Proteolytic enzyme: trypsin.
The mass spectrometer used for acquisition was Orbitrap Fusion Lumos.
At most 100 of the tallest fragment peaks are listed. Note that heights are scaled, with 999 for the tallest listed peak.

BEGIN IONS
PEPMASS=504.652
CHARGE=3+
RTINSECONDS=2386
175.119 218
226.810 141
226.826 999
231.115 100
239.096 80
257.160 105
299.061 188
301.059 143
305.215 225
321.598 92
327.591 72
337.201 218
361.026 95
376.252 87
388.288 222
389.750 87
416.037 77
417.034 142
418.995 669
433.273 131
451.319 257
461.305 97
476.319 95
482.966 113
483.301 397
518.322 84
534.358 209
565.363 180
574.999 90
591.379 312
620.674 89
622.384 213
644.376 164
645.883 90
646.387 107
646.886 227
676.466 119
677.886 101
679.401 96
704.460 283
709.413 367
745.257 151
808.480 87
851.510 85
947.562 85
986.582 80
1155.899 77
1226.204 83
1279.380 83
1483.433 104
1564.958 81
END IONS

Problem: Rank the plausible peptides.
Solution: TK[TMTpro]GLVSGGGK[TMTpro] (confidence 0.99)

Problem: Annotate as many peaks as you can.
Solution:
709.41  y5
591.38  b3
704.46  b4
451.32  y1
305.22  tag ion
622.38  y4
534.36  b2
565.36  y3
676.47  a4
808.48  y6
986.58  b8-18

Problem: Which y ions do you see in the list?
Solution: y1, y3, y4, y5 and y6.

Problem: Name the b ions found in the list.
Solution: b2, b3 and b4.

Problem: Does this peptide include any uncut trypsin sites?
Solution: Cleavage did not occur after K2; the total is 1.